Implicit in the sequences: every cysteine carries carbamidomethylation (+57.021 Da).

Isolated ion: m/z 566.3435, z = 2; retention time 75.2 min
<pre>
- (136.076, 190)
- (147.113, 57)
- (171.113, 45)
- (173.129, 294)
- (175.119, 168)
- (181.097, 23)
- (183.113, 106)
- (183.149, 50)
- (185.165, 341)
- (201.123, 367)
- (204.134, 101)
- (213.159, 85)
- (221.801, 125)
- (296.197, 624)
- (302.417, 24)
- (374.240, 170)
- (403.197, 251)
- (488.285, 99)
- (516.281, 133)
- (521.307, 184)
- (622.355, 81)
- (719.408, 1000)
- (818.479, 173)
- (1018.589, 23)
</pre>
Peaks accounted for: 147.113 -> y1, 171.113 -> internal GI, 173.129 -> a2, 183.113 -> b2-H2O, 185.165 -> internal IV-CO, 201.123 -> b2, 204.134 -> y2, 213.159 -> internal IV, 296.197 -> b3-H2O, 374.240 -> y4, 403.197 -> internal PTFG, 516.281 -> internal PTFGI, 521.307 -> y5, 622.355 -> y6, 719.408 -> y7, 818.479 -> y8, 1018.589 -> y10
Leading candidate: LSIVPTFGIGK
Match confidence: 99%
Chemical formula: C54H90N12O14
Monoisotopic mass: 1130.6699 Da
Error: +2.2 ppm
Bonds covered: 9 of 10
Neutral mass: 1130.672 Da
Order taken from the database: G8-I9

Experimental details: The enzyme used for digestion was trypsin. Analysis was carried out on Q Exactive.